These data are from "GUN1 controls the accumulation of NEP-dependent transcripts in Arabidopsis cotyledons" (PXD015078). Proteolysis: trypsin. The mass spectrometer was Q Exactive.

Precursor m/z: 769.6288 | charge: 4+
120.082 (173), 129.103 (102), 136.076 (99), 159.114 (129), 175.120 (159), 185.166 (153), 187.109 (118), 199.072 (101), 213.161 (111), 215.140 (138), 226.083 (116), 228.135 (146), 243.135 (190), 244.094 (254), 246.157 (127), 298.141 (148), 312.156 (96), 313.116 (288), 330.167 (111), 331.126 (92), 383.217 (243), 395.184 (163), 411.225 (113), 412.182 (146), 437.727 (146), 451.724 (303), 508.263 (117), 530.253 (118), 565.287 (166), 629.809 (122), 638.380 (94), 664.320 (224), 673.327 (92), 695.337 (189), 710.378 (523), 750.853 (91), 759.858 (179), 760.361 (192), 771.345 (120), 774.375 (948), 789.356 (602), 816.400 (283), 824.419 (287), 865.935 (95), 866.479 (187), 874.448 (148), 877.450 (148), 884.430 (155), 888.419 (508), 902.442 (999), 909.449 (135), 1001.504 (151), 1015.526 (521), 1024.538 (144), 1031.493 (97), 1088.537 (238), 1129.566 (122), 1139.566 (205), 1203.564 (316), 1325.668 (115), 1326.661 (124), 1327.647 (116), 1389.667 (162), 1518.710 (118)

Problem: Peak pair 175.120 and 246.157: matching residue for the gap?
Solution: Delta = 71.037; match: alanine (A) (residue mass 71.037).

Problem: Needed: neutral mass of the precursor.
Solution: 3074.486 Da; that is (m/z − 1.00728) times 4.

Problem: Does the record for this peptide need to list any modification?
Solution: Yes. On the peptide: oxidation on M24.

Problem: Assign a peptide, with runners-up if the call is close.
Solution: KGHSYSEIINESVIESVDSLNPFM(+15.99)HAR (firm)

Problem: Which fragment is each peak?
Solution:
175.12  y1
246.16  y2
383.22  y3
530.25  y4
774.38  y6
888.42  y7
1001.50  y8
1088.54  y9
1203.56  y10
1389.67  y12
695.34  y12++
1518.71  y13
759.86  y13++
816.40  y14++
865.94  y15++
909.45  y16++
789.36  b7
395.18  b7++
902.44  b8
451.72  b8++
1015.53  b9
508.26  b9++
1129.57  b10
565.29  b10++
629.81  b11++
673.33  b12++
710.38  y6-CH4SO
824.42  y7-CH4SO
1024.54  y9-CH4SO
1139.57  y10-CH4SO
1325.67  y12-CH4SO
750.85  y13-H2O++
877.45  y16-CH4SO++
771.35  b7-H2O
884.43  b8-H2O
664.32  b12-H2O++
874.45  a8
159.11  internal SV-CO
185.17  internal VI-CO
187.11  internal SV
213.16  internal VI
215.14  internal EI-CO
226.08  internal NE-H2O
228.14  internal IN
243.14  internal EI
244.09  internal NE
312.16  internal SEI-H2O
313.12  internal NES-H2O
330.17  internal SEI
331.13  internal NES
120.08  imm(F)
136.08  imm(Y)
760.36  y13++ M+1
1326.66  y12-CH4SO M+1

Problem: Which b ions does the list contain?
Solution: b7, b8, b9, b10, b11 and b12.

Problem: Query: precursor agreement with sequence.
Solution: Theory gives m/z 769.6265; the error is then +3.0 ppm.